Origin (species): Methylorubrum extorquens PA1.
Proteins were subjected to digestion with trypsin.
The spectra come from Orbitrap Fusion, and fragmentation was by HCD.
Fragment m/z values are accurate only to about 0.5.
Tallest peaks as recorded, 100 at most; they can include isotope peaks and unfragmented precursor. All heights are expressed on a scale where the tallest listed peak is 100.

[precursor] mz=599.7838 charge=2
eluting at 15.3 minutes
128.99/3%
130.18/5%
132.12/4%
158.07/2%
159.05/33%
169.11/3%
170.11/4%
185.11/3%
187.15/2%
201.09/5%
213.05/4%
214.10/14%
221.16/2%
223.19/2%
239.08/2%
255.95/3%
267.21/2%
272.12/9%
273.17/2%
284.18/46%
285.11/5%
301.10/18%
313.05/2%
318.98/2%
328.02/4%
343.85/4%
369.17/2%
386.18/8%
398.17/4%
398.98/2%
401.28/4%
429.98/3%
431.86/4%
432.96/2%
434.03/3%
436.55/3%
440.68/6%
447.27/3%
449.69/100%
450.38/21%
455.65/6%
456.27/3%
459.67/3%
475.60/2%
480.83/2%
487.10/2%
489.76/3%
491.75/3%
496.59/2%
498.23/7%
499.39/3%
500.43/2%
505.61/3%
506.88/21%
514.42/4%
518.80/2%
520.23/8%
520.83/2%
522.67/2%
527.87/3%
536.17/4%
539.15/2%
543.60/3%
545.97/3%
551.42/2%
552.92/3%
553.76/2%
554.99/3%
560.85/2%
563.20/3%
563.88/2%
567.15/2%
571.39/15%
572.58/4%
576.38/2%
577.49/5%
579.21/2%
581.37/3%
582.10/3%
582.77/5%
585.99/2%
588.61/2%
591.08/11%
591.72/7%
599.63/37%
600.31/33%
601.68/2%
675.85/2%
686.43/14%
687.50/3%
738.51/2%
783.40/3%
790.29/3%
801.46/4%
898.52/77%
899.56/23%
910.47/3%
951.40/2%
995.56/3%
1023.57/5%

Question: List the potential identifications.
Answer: WNPDDGKNPR - 0.99

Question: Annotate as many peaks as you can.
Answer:
y8 2+	449.69
y8	898.52
b2-NH3	284.18
y8 M+1	899.56
y9 2+	506.88
b2	301.10
y5	571.39
y6	686.43
p-H2O 2+	591.08
y2	272.12
y3	386.18
y5 M+1	572.58
y7	801.46
y4	514.42
b3	398.17
y6 M+1	687.50
y7-H2O	783.40
b8-NH3	910.47
y3-NH3	369.17

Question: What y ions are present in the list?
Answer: y2, y3, y4, y5, y6, y7, y8 and y9.

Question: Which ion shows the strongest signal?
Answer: m/z 449.69 is assigned as y8 2+, that is, the last 8 residues (PDDGKNPR), charge 2+.

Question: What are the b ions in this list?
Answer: b2 and b3.